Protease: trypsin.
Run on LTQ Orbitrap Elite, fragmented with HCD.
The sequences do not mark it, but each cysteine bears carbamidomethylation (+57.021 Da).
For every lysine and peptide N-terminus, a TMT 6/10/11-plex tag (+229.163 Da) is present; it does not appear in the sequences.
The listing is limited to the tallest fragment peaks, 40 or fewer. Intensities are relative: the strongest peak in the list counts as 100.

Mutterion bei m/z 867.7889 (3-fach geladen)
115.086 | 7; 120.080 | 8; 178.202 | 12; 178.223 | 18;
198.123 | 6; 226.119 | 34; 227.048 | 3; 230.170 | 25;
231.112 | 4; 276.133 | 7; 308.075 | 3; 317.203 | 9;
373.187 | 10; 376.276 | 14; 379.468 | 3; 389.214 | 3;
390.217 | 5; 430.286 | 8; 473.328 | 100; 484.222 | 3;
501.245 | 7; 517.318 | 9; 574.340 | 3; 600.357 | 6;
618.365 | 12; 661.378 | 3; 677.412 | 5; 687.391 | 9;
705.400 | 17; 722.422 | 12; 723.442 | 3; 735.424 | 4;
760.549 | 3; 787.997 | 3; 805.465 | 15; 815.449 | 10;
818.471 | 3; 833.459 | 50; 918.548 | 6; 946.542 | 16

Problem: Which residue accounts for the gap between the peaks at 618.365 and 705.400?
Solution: A residue mass of 87.032, that of serine (S), matches the observed gap of 87.035.

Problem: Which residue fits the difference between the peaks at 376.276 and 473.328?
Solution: The residue mass of proline (P) is 97.053, which matches the gap of 97.052.

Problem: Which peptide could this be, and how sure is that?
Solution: SLSTSQIPQFQICM[Oxidation]FDPK (very strong, 98%)

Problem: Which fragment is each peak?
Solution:
y1	376.28
y2	473.33
y4	735.42
b1	317.20
b2	430.29
b3	517.32
b4	618.37
b5	705.40
b6	833.46
b7	946.54
b4-H2O	600.36
b5-H2O	687.39
b6-H2O	815.45
a6	805.47
a7	918.55
int PQ-CO	198.12
int PQ	226.12
int QF	276.13
int CM[Oxidation]	308.08
int PQF	373.19
int PQFQ	501.25
imm. F	120.08
whole tag	230.17

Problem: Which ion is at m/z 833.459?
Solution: m/z 833.459 corresponds to b6, i.e. the first 6 residues (SLSTSQ), charge 1+.